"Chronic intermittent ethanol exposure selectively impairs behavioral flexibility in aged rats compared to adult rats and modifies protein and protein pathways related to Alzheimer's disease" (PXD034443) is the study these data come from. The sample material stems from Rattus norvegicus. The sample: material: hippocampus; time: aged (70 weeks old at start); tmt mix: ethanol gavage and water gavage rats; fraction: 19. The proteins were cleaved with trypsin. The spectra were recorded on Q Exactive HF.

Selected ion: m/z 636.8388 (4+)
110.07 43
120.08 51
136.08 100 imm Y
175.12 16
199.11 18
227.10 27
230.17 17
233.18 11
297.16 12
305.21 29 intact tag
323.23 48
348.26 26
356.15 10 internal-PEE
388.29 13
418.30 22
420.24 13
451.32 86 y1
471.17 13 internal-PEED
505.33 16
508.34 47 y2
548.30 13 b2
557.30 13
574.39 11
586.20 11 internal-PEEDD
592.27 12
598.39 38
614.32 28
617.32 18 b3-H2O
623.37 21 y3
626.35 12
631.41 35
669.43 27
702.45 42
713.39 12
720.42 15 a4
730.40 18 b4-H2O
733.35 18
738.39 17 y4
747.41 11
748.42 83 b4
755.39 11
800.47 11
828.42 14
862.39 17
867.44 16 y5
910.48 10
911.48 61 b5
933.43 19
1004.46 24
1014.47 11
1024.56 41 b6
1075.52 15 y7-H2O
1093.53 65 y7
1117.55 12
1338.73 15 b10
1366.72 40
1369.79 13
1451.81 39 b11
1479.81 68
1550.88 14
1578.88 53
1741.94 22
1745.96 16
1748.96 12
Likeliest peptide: [TMTpro]-ENSIYLIGGSIPEEDDGK[TMTpro], high, 99%
Chemical formula: C99[13C]14H180N22[15N]4O39 | Theoretical neutral mass: 2543.3252 Da | Mass error: +0.3 ppm | Bonds covered: 11 of 17 | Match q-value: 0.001 | Precursor neutral mass: 2543.326 Da | Residues whose order the peaks leave open: E1-N2, S3-I4, I7-S10, P12-E13